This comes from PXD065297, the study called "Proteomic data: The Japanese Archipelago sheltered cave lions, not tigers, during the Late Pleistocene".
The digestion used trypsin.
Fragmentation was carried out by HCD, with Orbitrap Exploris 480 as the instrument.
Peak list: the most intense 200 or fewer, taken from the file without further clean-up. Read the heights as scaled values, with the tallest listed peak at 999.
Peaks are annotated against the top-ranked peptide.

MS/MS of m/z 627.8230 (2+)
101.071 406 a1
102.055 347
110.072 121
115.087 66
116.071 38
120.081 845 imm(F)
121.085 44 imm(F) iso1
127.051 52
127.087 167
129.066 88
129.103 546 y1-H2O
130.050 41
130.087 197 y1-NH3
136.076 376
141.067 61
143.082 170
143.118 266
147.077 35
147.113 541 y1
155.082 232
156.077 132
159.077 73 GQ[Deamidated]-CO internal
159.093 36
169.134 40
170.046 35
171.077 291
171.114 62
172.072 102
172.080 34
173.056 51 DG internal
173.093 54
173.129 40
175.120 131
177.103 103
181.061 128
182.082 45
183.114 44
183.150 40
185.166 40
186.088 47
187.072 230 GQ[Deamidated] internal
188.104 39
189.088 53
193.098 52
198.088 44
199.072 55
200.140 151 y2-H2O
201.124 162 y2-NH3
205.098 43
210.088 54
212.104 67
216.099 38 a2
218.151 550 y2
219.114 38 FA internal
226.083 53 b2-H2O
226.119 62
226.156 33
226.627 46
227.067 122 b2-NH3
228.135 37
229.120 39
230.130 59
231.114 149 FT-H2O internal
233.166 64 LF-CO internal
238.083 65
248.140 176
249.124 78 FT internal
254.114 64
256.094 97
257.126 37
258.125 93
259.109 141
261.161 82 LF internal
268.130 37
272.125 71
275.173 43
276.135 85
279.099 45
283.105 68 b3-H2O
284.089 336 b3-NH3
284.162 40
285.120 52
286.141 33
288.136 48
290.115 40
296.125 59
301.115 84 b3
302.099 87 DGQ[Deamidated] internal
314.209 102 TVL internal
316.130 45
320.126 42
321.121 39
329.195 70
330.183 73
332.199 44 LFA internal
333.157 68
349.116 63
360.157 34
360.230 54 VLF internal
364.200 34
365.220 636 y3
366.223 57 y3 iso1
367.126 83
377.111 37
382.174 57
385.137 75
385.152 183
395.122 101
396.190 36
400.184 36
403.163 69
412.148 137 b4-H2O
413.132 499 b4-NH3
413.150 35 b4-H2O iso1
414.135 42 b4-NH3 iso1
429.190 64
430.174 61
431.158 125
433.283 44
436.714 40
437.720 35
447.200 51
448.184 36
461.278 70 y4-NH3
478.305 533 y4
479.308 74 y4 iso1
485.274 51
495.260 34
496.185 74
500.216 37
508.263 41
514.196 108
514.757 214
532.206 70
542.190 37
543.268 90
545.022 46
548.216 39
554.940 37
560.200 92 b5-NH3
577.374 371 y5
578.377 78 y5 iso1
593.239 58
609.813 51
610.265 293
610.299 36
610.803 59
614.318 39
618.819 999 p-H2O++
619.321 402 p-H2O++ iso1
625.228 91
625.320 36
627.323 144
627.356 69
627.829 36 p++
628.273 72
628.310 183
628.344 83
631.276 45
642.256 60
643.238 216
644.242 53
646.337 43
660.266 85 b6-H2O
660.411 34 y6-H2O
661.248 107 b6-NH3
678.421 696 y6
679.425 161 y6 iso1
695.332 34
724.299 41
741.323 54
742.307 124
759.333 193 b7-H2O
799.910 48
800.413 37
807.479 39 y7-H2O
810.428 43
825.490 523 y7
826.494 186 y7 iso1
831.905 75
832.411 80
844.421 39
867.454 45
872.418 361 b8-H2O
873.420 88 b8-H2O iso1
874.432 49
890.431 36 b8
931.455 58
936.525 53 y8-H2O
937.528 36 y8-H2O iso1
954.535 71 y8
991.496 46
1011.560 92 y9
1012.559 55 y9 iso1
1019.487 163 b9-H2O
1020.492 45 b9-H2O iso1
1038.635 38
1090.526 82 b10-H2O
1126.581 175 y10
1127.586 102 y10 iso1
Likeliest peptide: QDGQ[Deamidated]FTVLFAK
Confidence: 99%
Elemental formula: C58H87N13O18
Theoretical neutral mass: 1253.6292 Da
Explained intensity: 55%
Backbone bonds with an ion: 10 of 10